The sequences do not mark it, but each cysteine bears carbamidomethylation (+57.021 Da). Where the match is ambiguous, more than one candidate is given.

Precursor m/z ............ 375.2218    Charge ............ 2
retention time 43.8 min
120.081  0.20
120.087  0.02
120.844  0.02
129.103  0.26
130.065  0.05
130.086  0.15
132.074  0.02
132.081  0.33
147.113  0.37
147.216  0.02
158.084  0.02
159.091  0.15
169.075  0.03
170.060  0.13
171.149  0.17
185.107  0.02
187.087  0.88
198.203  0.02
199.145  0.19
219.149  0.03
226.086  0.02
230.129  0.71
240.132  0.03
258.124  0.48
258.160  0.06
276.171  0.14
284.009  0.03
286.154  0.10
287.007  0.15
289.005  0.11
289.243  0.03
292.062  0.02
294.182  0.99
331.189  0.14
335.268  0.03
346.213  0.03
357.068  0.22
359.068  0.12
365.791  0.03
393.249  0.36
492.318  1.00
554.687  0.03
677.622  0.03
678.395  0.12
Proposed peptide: AWVVFK
Chance of being right: 0.99
Modified residues: none | Monoisotopic mass: 748.4272 Da | Mass error: +2.5 ppm | From protein: Delta(24)-sterol reductase (DHCR24, Q15392) | Measured neutral mass: 748.429 Da | Residues whose order the peaks leave open: none
Assignments:
120.081  0.20 imm F
120.087  0.02 unknown
120.844  0.02 unknown
129.103  0.26 y1-H2O
130.065  0.05 unknown
130.086  0.15 y1-NH3
132.074  0.02 unknown
132.081  0.33 unknown
147.113  0.37 y1
147.216  0.02 unknown
158.084  0.02 unknown
159.091  0.15 imm W
169.075  0.03 unknown
170.060  0.13 unknown
171.149  0.17 internal VV-CO
185.107  0.02 unknown
187.087  0.88 unknown
198.203  0.02 unknown
199.145  0.19 internal VV
219.149  0.03 unknown
226.086  0.02 unknown
230.129  0.71 a2
240.132  0.03 unknown
258.124  0.48 b2
258.160  0.06 internal WV-CO
276.171  0.14 y2-H2O
284.009  0.03 unknown
286.154  0.10 internal WV
287.007  0.15 unknown
289.005  0.11 unknown
289.243  0.03 unknown
292.062  0.02 unknown
294.182  0.99 y2
331.189  0.14 y5-NH3++
335.268  0.03 unknown
346.213  0.03 internal VVF
357.068  0.22 unknown
359.068  0.12 unknown
365.791  0.03 unknown
393.249  0.36 y3
492.318  1.00 y4
554.687  0.03 unknown
677.622  0.03 unknown
678.395  0.12 y5

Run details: Species of origin: Homo sapiens. The protein sample was treated with trypsin for digestion. Fragmentation: HCD.